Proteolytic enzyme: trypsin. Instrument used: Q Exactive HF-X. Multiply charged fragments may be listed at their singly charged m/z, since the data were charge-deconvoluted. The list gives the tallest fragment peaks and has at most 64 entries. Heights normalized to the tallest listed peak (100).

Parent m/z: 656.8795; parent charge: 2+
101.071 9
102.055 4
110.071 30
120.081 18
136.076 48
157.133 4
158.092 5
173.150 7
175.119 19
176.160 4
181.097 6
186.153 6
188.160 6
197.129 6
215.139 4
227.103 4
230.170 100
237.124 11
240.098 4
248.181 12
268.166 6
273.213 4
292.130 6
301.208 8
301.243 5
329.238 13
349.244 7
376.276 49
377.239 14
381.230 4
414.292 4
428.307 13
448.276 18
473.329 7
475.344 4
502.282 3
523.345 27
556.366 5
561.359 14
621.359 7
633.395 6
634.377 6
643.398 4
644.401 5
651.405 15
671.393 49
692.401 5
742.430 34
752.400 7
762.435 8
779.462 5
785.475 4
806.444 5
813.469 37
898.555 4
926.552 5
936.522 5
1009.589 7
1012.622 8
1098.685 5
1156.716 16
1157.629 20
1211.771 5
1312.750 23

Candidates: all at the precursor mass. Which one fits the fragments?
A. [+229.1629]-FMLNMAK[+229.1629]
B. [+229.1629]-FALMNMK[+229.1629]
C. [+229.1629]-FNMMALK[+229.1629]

Option: B; peptide: [+229.1629]-FALMNMK[+229.1629]. Matched b and y ions: 5 for A, 9 for B and 3 for C.

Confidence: confident, 99%
Peak assignments: 376.28 (y1); 621.36 (y3); 752.40 (y4); 936.52 (y6); 377.24 (b1); 448.28 (b2); 561.36 (b3); 692.40 (b4); 806.44 (b5); 349.24 (a1); 1312.75 (prec); 120.08 (imm F); 230.17 (intact tag)